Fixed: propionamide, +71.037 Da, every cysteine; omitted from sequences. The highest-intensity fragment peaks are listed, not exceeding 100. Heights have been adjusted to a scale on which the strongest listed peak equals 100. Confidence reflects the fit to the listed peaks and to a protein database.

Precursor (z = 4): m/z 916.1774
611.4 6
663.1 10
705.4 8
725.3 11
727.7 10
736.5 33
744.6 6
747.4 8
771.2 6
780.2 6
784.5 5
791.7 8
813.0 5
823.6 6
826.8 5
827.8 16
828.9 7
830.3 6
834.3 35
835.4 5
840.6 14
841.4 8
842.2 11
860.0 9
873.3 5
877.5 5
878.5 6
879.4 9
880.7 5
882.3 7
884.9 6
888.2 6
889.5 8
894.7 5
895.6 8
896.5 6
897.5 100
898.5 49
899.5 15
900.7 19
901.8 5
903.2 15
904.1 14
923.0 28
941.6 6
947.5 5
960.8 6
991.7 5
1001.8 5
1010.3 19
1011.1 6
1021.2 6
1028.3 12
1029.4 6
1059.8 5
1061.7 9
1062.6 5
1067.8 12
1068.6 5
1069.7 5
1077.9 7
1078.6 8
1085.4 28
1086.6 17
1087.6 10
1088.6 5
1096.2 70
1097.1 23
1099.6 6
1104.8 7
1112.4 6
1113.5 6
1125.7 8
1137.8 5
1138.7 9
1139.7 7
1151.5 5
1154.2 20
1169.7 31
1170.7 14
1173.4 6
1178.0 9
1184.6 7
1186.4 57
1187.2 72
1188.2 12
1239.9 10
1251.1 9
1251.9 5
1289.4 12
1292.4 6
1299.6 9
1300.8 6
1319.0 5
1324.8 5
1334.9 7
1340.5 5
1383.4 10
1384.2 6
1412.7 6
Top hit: GSIQNHFIPSGWM(ox)GDYSDLKIDVGSTDNPYFGK, confident, 99%
Monoisotopic mass: 3660.6831 Da
Intensity explained: 45%
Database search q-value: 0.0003
Measured neutral mass: 3660.680 Da
Assigned peaks: 897.5 b8; 1096.2 y20^2+; 898.5 b8 iso1; 736.5 b13^2+; 1169.7 y21^2+; 1085.4 y10; 1010.3 y18^2+ or y9-H2O; 1086.6 y10 iso1; 840.6 y7; 1067.8 y19^2+; 1028.3 y9; 1289.4 b23^2+; 842.2 y22^3+; 725.3 y6; 663.1 b12^2+; 1239.9 b22^2+; 1383.4 y25^2+; 860.0 b23^3+; 1061.7 b19^2+; 1138.7 b11; 1299.6 y12; 879.4 b8-H2O; 1125.7 b20^2+; 841.4 y7 iso1; 1139.7 b11 iso1; 1184.6 y11; 1029.4 y9 iso1; 611.4 y5; 1412.7 y13; 1300.8 y12 iso1; 784.5 b7

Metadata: The peptides come from proteins digested with trypsin. Instrument and fragmentation method: LTQ Orbitrap Velos, CID. MS2 resolution: low (0.5 m/z tolerance).